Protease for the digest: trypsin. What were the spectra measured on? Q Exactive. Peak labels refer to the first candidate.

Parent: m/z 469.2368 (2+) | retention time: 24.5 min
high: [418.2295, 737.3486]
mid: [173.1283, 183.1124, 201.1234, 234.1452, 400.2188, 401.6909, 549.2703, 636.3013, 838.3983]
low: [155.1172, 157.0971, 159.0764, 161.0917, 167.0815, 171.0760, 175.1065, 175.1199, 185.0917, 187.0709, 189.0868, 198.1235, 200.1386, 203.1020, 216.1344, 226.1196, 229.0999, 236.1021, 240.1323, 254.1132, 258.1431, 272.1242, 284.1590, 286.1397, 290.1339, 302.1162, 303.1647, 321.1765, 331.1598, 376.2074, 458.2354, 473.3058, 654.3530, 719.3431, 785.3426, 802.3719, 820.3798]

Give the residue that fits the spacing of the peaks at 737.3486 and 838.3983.
Between the peaks lies a gap of 101.0497, matching threonine (T), for which the residue mass is 101.0477.

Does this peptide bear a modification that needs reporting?
No modification to report.

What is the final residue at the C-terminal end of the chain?
Lysine, written K.

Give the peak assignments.
y2 +SK (234.1452); y3 +S (321.1765); y4 +P (418.2295); y5 +M (549.2703); y6 +S (636.3013); y7 +T (737.3486); y8 +T (838.3983); b2 +VT (201.1234); y2-H2O (216.1344); y3-H2O (303.1647); y4-H2O (400.2188); y7-H2O (719.3431); y8-H2O (820.3798); b2-H2O (183.1124); b3-H2O (284.1590); a2 (173.1283); int(PS-CO) (157.0971); int(TS-CO) (161.0917); int(PS-H2O) (167.0815); int(TS-H2O) (171.0760); int(TT-CO) (175.1065); int(PS) (185.0917); int(TS) (189.0868); int(TT) (203.1020); int(MP) (229.0999); int(PSS-H2O) (254.1132); int(PSS) (272.1242); int(TTS) (290.1339)

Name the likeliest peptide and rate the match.
#1 VTTSMPSSK	0.99